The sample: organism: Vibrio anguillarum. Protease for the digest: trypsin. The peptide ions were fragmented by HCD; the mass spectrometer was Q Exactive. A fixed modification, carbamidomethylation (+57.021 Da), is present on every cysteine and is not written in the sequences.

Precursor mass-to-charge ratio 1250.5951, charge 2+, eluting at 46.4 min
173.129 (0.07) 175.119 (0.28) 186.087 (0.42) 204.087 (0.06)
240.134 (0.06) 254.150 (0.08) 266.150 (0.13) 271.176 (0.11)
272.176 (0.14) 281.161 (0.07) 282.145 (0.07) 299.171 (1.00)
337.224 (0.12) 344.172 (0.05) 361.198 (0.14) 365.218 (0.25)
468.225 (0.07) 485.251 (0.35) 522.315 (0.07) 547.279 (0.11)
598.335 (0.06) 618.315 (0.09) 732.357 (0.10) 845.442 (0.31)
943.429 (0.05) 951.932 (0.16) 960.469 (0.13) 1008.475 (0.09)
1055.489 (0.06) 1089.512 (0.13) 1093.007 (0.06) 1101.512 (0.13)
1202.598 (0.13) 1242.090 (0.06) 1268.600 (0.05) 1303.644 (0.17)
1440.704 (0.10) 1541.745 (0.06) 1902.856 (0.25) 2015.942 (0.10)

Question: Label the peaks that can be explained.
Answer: 175.119 -> y(1), 361.198 -> y(2), 547.279 -> y(3), 618.315 -> y(4), 732.357 -> y(5), 845.442 -> y(6), 960.469 -> y(7), 1089.512 -> y(8), 1202.598 -> y(9), 1303.644 -> y(10), 1440.704 -> y(11), 1541.745 -> y(12), 1902.856 -> y(16), 951.932 -> y(16) 2+, 2015.942 -> y(17), 1008.475 -> y(17) 2+, 1101.512 -> y(18) 2+, 186.087 -> b(2), 299.171 -> b(3), 485.251 -> b(4), 598.335 -> b(5), 344.172 -> y(2)-NH3, 1093.007 -> y(18)-NH3 2+, 281.161 -> b(3)-H2O, 282.145 -> b(3)-NH3, 468.225 -> b(4)-NH3, 271.176 -> a(3), 1242.090 -> precursor-NH3 2+

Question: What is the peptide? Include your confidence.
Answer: NAIWIGGSCTHTLEDINAWWR
Match probability: 99%

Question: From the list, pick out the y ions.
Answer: y1, y2, y3, y4, y5, y6, y7, y8, y9, y10, y11, y12, y16, y17 and y18.

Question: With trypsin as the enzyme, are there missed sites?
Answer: None were missed.